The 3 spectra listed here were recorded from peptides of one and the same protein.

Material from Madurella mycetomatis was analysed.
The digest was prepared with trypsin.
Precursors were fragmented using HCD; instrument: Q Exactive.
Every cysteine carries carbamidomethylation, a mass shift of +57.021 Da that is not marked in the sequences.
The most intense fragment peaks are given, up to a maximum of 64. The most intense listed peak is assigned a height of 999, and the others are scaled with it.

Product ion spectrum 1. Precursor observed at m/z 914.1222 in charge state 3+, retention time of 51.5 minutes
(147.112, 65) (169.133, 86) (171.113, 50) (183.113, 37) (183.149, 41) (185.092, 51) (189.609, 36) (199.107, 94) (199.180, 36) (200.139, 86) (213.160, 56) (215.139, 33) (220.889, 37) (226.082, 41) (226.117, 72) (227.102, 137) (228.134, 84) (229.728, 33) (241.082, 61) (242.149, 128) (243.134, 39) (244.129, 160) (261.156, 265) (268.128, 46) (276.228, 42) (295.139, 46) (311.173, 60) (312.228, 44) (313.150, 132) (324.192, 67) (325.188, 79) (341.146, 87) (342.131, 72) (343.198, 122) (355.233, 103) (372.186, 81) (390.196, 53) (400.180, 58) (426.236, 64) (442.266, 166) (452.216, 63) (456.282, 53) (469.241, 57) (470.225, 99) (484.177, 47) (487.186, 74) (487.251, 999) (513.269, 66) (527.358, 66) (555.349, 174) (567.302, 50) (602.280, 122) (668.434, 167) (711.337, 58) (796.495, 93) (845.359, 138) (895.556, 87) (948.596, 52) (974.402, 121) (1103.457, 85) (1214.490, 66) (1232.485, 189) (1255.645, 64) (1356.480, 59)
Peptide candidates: {"DKVVLIQVTSPTNIEEENEDPENK": "very strong, 99%"}
Interpreted peaks: 147.112 = y1; 171.113 = int PT-CO; 185.092 = int SP; 199.107 = int PT; 200.139 = int QV-CO; 213.160 = int VL; 215.139 = int IE-CO; 226.117 = b2-H2O; 227.102 = b2-NH3; 228.134 = int QV; 242.149 = int IQ; 243.134 = int IE; 244.129 = b2; 261.156 = y2; 295.139 = int PTN-H2O; 312.228 = int VVL; 313.150 = int PTN; 325.188 = b3-H2O; 341.146 = int PEN; 342.131 = int EDP; 343.198 = b3; 355.233 = int LIQ; 372.186 = y3-H2O; 390.196 = y3; 400.180 = int SPTN; 426.236 = int PTNI; 442.266 = b4; 469.241 = y4-H2O; 470.225 = y4-NH3; 487.251 = y4; 527.358 = a5; 555.349 = b5; 602.280 = y5; 668.434 = b6; 796.495 = b7; 845.359 = y7; 895.556 = b8; 974.402 = y8; 1103.457 = y9; 1214.490 = y10-H2O; 1232.485 = y10

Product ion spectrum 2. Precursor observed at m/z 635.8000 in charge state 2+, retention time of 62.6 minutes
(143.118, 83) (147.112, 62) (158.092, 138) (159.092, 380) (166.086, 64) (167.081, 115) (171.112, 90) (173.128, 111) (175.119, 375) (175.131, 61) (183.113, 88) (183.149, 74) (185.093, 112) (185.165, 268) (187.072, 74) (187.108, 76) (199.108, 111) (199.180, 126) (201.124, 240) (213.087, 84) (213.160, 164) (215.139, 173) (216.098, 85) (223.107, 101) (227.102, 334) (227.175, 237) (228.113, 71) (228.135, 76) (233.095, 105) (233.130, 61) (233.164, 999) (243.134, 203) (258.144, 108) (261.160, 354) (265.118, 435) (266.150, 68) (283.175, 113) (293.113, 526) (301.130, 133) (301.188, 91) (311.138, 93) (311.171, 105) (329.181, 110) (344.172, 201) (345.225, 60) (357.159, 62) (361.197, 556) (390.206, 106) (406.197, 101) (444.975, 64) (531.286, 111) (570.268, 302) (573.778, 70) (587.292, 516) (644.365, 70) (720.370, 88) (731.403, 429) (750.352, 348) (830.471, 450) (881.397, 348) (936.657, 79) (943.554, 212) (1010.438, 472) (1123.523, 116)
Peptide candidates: {"FLEMYPEWR": "very strong, 99%"}
Interpreted peaks: 158.092 = y1-NH3; 159.092 = immonium W; 175.119 = y1; 199.108 = int PE-CO; 215.139 = int LE-CO; 227.102 = int PE; 233.164 = a2; 243.134 = int LE; 261.160 = b2; 344.172 = y2-NH3; 361.197 = y2; 390.206 = b3; 570.268 = y4-NH3; 587.292 = y4; 750.352 = y5; 881.397 = y6; 1010.438 = y7; 1123.523 = y8

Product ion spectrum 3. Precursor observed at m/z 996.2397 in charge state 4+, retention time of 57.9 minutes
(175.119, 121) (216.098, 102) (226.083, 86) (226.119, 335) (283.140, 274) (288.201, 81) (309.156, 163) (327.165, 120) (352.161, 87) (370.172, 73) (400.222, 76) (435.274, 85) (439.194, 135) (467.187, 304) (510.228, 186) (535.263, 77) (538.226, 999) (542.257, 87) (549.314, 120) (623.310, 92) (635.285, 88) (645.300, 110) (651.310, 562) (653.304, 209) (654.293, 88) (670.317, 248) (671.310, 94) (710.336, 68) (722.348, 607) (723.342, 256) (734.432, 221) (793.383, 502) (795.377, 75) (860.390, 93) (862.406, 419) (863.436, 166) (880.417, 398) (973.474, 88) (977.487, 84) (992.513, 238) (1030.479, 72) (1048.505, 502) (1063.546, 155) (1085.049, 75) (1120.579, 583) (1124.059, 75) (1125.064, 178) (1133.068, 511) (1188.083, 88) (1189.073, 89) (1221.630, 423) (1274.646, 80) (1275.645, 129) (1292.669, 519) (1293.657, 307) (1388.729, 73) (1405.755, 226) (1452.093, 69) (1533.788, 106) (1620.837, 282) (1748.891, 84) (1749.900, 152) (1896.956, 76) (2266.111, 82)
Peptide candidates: {"DVDHAIAASPAPQTTNQPGQSFQSQLATGAEEGKNFLR": "very strong, 99%"}
Interpreted peaks: 175.119 = y1; 216.098 = int TN; 226.119 = int PQ; 283.140 = int QPG; 288.201 = y2; 309.156 = int PQT-H2O; 327.165 = int PQT; 352.161 = int VDH; 370.172 = int PGQS; 400.222 = int SQLA; 435.274 = y3; 439.194 = a4; 467.187 = b4; 510.228 = a5; 538.226 = b5; 542.257 = int PQTTN; 549.314 = y4; 623.310 = a6; 645.300 = int PGQSFQ; 651.310 = b6; 670.317 = int PQTTNQ; 722.348 = b7; 734.432 = y6; 793.383 = b8; 795.377 = b16++; 862.406 = b9-H2O; 880.417 = b9; 992.513 = y8; 1048.505 = b11; 1063.546 = y9; 1120.579 = y10; 1124.059 = y21-H2O++; 1133.068 = y21++; 1188.083 = y22-H2O++; 1221.630 = y11; 1274.646 = y12-H2O; 1275.645 = y12-NH3; 1292.669 = y12; 1388.729 = y13-NH3; 1405.755 = y13; 1533.788 = y14; 1620.837 = y15; 1748.891 = y16; 1749.900 = y16 isotope

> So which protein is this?
Trehalose-phosphatase (MMYC01_201933, A0A175WCT4).

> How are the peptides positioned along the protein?
DVDHAIAASPAPQTTNQPGQSFQSQLATGAEEGKNFLR (67-104), FLEMYPEWR (491-499), DKVVLIQVTSPTNIEEENEDPENK (500-523).

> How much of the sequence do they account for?
71 out of 1001 residues (7%).